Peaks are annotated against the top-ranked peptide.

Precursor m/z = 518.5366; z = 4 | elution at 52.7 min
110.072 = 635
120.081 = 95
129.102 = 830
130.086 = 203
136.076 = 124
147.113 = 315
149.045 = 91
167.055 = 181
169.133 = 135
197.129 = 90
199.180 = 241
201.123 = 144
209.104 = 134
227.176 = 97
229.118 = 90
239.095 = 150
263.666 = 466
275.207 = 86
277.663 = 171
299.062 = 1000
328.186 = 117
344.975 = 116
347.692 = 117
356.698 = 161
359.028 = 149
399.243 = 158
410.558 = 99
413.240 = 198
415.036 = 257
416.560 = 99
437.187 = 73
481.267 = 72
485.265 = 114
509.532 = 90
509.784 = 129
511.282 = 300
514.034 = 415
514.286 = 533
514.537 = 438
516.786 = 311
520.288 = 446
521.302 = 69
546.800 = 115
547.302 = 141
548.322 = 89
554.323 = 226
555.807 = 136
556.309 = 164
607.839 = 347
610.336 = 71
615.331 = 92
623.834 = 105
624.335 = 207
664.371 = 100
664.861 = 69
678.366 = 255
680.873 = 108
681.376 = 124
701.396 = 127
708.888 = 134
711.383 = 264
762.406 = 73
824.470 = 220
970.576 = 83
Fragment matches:
m/z 147.113: y1+ +K
m/z 275.207: y2+ +K
m/z 548.322: y4+ +C[Carbamidomethyl]L
m/z 711.383: y5+ +Y
m/z 824.470: y6+ +L
m/z 481.267: y7++ +H
m/z 516.786: y8++ +A
m/z 623.834: y10++ +VD
m/z 708.888: y12++ +GL
m/z 554.323: b4+
m/z 277.663: b4++
m/z 328.186: b5++ +T
m/z 356.698: b6++ +G
m/z 413.240: b7++ +L
m/z 520.288: b9++ +VD
m/z 555.807: b10++ +A
m/z 624.335: b11++ +H
m/z 416.560: b11+++
m/z 680.873: b12++ +L
m/z 762.406: b13++ +Y
m/z 129.102: y1-H2O+
m/z 130.086: y1-NH3+
m/z 347.692: b6-H2O++
m/z 511.282: b9-H2O++
m/z 546.800: b10-H2O++
m/z 615.331: b11-H2O++
m/z 514.034: prec-H2O++++
m/z 514.286: prec-NH3++++
m/z 209.104: int AH
m/z 437.187: int LYC[Carbamidomethyl]
m/z 110.072: imm. H
m/z 120.081: imm. F
m/z 136.076: imm. Y
m/z 514.537: prec-NH3++++ M+1
m/z 547.302: b10-H2O++ M+1
m/z 556.309: b10++ M+1
m/z 681.376: b12++ M+1
Match: IRFHTGLVDAHLYC[Carbamidomethyl]LKK
Conf.: 99%
Lower-ranked matches: none
Elemental formula: C95H151N27O23S; Theoretical neutral mass: 2070.1197 Da; Error: -1.2 ppm; From protein: Translation initiation factor eIF2B subunit gamma (EIF2B3, Q9NR50); Species: Homo sapiens; Measured neutral mass: 2070.117 Da; Order not fixed by the main ion series: I1-H4, V8-D9, C14-L15

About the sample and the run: The sample was taken from Homo sapiens. Digestion: trypsin. Ion dissociation was performed by HCD.